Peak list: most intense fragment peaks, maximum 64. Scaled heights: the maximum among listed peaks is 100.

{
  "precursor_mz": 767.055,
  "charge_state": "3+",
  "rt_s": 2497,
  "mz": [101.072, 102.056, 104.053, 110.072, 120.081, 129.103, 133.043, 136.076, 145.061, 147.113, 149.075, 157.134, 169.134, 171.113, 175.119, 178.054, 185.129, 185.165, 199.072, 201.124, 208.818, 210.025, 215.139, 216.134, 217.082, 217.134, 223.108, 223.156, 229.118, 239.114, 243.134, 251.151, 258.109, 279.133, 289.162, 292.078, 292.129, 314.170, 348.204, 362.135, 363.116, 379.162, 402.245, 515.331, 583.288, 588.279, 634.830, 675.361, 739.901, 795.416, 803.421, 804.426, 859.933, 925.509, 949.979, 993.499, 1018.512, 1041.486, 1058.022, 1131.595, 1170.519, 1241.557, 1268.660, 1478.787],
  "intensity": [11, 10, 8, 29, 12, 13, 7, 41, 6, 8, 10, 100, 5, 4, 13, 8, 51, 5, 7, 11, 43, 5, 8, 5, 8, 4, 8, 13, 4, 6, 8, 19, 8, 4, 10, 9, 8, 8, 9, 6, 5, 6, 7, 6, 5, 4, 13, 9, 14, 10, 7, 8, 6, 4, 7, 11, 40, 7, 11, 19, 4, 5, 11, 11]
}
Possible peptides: {"ALESYQEPLHISQQC(+57.02)LINR": "99%"}
Formula: C99H159N29O32S; Explained intensity: 73%; Backbone bonds with an ion: 14 of 18; Precursor neutral mass: 2298.143 Da
Assigned peaks: 101.07 (imm Q) | 102.06 (imm E) | 110.07 (imm H) | 133.04 (imm C(cam)) | 136.08 (imm Y) | 157.13 (a2) | 175.12 (y1) | 185.13 (b2) | 199.07 (internal-ES-H2O) | 201.12 (internal-IS) | 215.14 (internal-LE-CO) | 217.08 (internal-ES) | 223.16 (internal-LH-CO) | 243.13 (internal-LE) | 251.15 (internal-LH) | 258.11 (internal-QE) | 289.16 (y2) | 292.13 (internal-YQ) | 314.17 (b3) | 348.20 (internal-PLH) | 379.16 (internal-SYQ) | 402.25 (y3) | 515.33 (y4) | 634.83 (y10^2) | 675.36 (y5) | 739.90 (y12^2) | 795.42 (y13-H2O^2) | 803.42 (y6) | 804.43 (y13^2) | 859.93 (y14-NH3^2) | 949.98 (y15^2) | 993.50 (y16^2) | 1018.51 (y8) | 1058.02 (y17^2) | 1131.60 (y9) | 1268.66 (y10) | 1478.79 (y12)

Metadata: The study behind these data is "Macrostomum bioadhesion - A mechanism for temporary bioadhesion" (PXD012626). The sample originates from Macrostomum lignano. Conditions of this sample: strain: DV1; material: tail tissue; extract: deglycosylated. The proteins had been digested by trypsin. Tandem mass spectra were obtained on Q Exactive by means of HCD fragmentation.